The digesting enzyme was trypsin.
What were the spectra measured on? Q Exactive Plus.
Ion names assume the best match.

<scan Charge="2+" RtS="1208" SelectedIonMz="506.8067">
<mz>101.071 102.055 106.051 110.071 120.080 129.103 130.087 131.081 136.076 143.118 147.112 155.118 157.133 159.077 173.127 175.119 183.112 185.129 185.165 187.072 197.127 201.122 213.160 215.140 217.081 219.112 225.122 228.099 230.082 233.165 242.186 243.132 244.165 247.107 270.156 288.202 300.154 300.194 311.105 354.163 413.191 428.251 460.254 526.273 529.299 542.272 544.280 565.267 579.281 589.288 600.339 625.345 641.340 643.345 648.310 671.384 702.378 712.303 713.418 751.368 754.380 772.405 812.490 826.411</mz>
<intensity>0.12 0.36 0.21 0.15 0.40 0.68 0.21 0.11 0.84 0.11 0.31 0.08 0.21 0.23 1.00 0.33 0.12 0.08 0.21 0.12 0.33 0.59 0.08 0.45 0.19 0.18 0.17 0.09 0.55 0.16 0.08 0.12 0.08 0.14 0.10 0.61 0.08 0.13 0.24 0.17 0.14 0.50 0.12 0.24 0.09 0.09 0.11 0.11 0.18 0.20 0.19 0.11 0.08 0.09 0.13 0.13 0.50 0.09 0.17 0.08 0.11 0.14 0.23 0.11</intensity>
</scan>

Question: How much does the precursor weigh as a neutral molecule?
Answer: 1011.599 Da, found by subtracting 1.00728 from the m/z and multiplying the difference by 2.

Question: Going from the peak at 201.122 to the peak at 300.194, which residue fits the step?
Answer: The gap equals 99.072 and corresponds to valine (V), which has a residue mass of 99.068.

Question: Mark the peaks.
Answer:
147.11 → y1 +K
428.25 → y4 +PPS
529.30 → y5 +T
600.34 → y6 +A
713.42 → y7 +L
812.49 → y8 +V
201.12 → b2 +TV
300.19 → b3 +V
129.10 → y1-H2O
130.09 → y1-NH3
183.11 → b2-H2O
173.13 → a2

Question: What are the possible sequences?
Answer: TVVLATPPSK
P(correct): 99%